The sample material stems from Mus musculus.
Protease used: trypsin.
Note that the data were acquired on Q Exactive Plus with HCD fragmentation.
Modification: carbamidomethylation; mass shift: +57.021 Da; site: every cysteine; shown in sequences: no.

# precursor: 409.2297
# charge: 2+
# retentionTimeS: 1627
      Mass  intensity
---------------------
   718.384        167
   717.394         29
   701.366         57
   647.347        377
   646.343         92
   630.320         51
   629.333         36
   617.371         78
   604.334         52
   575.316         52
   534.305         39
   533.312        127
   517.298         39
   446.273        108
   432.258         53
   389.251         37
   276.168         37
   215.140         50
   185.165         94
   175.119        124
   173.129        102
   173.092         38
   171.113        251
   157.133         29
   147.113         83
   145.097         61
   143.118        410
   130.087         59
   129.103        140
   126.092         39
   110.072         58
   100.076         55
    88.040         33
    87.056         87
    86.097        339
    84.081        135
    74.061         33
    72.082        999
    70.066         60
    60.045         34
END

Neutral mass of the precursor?
The m/z less the proton mass (1.00728), all multiplied by 2, is 816.445 Da.

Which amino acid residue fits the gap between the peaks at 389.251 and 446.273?
They sit 57.022 apart, and that matches glycine (G) (residue mass 57.021).

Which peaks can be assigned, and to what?
y1: 175.119
y2: 276.168
y3: 389.251
y4: 446.273
y6: 647.347
y7: 718.384
b2: 171.113
y6-18: 629.333
y6-17: 630.320
y7-17: 701.366
a2: 143.118
int IT: 215.140
imm(S): 60.045
imm(V): 72.082
imm(T): 74.061
imm(L/I): 86.097
imm(N): 87.056

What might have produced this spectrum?
VANSGITR
ID confidence: 99%